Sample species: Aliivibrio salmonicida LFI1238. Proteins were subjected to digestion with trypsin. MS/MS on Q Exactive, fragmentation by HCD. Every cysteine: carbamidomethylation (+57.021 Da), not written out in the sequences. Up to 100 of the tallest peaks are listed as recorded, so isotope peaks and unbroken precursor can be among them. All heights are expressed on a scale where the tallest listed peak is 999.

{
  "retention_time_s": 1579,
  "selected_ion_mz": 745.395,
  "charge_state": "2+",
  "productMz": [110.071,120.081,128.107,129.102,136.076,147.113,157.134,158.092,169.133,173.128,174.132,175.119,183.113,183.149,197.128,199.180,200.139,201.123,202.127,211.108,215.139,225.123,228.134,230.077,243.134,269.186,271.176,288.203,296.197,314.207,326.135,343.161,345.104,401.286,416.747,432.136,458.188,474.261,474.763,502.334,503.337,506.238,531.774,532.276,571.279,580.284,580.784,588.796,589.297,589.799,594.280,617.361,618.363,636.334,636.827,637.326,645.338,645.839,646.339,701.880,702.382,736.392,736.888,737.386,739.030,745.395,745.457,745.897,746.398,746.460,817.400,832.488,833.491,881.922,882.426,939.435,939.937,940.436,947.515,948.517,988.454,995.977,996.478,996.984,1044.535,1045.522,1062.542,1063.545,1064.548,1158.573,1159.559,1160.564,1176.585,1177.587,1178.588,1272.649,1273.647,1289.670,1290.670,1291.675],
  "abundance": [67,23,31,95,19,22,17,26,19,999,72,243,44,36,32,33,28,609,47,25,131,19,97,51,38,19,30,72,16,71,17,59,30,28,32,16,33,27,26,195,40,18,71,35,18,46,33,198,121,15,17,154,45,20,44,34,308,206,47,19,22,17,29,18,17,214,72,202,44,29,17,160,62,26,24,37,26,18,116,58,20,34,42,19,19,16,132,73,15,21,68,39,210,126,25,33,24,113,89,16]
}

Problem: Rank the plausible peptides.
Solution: SILNDDSKDTILR (secure, 99%)

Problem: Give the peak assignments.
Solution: 158.092 y1-NH3 | 173.128 a2 | 174.132 a2 isotope | 175.119 y1 | 183.113 b2-H2O | 197.128 internal TI-H2O | 200.139 internal LN-CO | 201.123 b2 | 202.127 b2 isotope | 215.139 internal TI | 228.134 internal LN | 230.077 internal ND | 271.176 y2-NH3 | 288.203 y2 | 296.197 b3-H2O | 314.207 b3 | 343.161 internal LND | 345.104 internal NDD | 401.286 y3 | 416.747 y7 2+ | 432.136 internal NDDS | 458.188 internal LNDD | 474.261 y8 2+ | 474.763 y8 2+ isotope | 502.334 y4 | 503.337 y4 isotope | 531.774 y9 2+ | 532.276 y9 2+ isotope | 580.284 y10-NH3 2+ | 580.784 y10-NH3 2+ isotope | 588.796 y10 2+ | 589.297 y10 2+ isotope | 589.799 y10 2+ 2nd isotope | 617.361 y5 | 618.363 y5 isotope | 636.334 y11-H2O 2+ | 636.827 y11-NH3 2+ | 637.326 y11-NH3 2+ isotope | 645.338 y11 2+ | 645.839 y11 2+ isotope | 646.339 y11 2+ 2nd isotope | 701.880 y12 2+ | 702.382 y12 2+ isotope | 736.392 prec-H2O 2+ | 736.888 prec-NH3 2+ | 737.386 prec-NH3 2+ isotope | 745.395 prec 2+ | 745.897 prec 2+ isotope | 746.398 prec 2+ 2nd isotope | 832.488 y7 | 833.491 y7 isotope | 947.515 y8 | 948.517 y8 isotope | 988.454 b9 | 1044.535 y9-H2O | 1045.522 y9-NH3 | 1062.542 y9 | 1063.545 y9 isotope | 1064.548 y9 2nd isotope | 1158.573 y10-H2O | 1159.559 y10-NH3 | 1160.564 y10-NH3 isotope | 1176.585 y10 | 1177.587 y10 isotope | 1178.588 y10 2nd isotope | 1272.649 y11-NH3 | 1273.647 y11-NH3 isotope | 1289.670 y11 | 1290.670 y11 isotope | 1291.675 y11 2nd isotope